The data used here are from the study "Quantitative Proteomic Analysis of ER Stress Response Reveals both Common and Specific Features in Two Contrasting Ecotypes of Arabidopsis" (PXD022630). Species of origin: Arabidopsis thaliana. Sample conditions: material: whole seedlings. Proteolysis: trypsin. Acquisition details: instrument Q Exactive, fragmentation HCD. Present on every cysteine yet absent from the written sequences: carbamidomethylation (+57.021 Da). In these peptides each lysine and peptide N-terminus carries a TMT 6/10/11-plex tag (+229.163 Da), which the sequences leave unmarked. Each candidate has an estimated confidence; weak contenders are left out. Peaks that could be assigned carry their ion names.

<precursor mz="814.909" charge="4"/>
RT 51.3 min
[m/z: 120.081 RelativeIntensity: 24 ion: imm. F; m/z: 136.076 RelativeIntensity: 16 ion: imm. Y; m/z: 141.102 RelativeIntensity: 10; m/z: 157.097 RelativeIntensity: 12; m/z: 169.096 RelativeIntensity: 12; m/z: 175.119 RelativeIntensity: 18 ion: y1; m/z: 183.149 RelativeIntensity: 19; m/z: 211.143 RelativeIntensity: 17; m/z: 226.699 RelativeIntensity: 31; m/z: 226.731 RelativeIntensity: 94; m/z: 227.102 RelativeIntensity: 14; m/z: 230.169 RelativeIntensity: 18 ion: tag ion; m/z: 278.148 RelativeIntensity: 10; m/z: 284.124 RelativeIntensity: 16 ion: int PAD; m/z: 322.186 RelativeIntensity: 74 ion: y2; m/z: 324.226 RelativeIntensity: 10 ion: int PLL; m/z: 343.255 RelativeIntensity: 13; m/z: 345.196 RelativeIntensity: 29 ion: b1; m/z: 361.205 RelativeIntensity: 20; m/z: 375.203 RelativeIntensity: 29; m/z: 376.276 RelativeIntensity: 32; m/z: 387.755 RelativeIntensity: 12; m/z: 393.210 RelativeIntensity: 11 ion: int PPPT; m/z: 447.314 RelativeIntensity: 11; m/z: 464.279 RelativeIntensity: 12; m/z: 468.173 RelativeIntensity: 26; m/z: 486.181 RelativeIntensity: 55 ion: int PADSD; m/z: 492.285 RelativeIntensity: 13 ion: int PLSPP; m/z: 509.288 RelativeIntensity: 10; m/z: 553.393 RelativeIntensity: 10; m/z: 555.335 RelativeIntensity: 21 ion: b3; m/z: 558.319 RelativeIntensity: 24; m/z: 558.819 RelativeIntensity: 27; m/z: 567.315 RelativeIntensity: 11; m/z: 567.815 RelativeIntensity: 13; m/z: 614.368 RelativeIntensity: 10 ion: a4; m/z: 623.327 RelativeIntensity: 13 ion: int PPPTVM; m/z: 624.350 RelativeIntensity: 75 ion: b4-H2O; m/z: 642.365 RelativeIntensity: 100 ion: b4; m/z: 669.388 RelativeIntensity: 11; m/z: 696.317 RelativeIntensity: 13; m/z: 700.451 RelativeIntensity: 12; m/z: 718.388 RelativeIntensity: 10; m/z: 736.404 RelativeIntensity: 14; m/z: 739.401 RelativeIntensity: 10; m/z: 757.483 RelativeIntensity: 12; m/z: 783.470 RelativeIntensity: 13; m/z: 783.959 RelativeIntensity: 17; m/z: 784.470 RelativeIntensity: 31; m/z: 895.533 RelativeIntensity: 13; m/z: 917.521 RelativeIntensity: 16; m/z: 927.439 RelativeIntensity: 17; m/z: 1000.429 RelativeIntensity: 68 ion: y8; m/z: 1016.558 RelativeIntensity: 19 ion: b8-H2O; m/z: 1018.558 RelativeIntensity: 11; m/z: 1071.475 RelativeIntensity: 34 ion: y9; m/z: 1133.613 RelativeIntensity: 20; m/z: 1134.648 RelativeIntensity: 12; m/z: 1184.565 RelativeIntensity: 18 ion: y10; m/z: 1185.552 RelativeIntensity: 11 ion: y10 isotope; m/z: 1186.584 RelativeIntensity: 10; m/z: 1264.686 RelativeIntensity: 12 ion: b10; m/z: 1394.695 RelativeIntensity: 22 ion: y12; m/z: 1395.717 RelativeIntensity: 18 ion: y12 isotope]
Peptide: DPLSPPPTVMIPADSDPLLAPSSYEDFR (strong)
Molecular formula: C144[13C]4H227N32[15N]O47S
Bonds covered: 10 of 27
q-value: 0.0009
Taxon: Arabidopsis thaliana
Observed mass: 3255.607 Da
Order taken from the database: P2-L3, P5-M10, I11-D16, P17-L18, P21-D26